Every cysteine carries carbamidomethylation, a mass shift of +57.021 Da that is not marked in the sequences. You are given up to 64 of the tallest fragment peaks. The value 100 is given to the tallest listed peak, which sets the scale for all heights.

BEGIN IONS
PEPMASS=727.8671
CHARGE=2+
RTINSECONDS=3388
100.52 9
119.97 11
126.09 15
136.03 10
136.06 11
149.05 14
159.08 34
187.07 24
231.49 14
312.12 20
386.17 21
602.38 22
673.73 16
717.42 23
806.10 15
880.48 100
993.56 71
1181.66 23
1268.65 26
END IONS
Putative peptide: DASGMLYN[+0.9840]LASAIK
ID confidence: 85%
Modifications: deamidation on N8 | Chemical formula: C63H103N15O22S | Theoretical neutral mass: 1453.7123 Da | Explained intensity: 58% | Bond coverage: 4 of 13 | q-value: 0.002 | Taxon: Homo sapiens | Residues the ladder does not order: D1-A2, S3-M5, N8-K14
Annotated peaks: {"717.42": "y7", "880.48": "y8 +Y", "993.56": "y9 +L", "1268.65": "y12 +SGM", "187.07": "b2 +DA", "159.08": "a2"}

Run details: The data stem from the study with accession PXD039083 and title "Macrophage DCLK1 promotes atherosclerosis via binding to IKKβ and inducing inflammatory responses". Sampled organism(s): Homo sapiens. Sample details: strain: HEK293T; material: cell lysate immunoprecipitate; genotype: Flag-DCLK1 overexpression; extract: co-immunoprecipitation. Digestion was done with trypsin. The fragmentation method was HCD, and the measurements were made on Q Exactive Plus.